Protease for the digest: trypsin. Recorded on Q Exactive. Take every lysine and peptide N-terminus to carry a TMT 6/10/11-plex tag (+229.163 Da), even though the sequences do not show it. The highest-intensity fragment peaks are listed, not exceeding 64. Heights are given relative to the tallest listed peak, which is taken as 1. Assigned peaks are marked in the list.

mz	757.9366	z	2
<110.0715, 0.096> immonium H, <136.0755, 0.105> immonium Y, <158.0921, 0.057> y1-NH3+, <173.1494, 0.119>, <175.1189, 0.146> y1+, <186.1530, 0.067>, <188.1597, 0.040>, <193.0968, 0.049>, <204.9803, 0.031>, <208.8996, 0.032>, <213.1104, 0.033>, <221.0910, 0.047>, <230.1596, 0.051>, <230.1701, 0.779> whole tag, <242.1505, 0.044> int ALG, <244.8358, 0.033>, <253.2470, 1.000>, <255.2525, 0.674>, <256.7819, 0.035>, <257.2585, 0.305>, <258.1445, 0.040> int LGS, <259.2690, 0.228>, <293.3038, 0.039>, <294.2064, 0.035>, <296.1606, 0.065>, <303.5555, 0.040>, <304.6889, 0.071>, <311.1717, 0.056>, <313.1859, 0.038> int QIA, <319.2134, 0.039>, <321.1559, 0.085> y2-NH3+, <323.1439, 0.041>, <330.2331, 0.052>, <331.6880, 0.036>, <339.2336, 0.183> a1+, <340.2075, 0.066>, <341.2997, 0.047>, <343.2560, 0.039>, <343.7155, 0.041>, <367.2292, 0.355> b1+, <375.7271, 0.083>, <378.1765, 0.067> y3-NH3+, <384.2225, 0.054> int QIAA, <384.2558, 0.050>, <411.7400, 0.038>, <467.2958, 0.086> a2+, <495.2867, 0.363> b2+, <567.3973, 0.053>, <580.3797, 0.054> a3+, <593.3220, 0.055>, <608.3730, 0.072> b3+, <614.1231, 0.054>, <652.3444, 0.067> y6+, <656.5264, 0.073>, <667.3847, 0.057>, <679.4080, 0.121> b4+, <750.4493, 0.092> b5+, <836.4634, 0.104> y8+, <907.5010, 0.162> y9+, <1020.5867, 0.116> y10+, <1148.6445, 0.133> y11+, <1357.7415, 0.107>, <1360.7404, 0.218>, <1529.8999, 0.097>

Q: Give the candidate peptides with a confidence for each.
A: HQIAALGSLGYR
Match probability: 99%

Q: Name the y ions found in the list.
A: y1, y6, y8, y9, y10 and y11.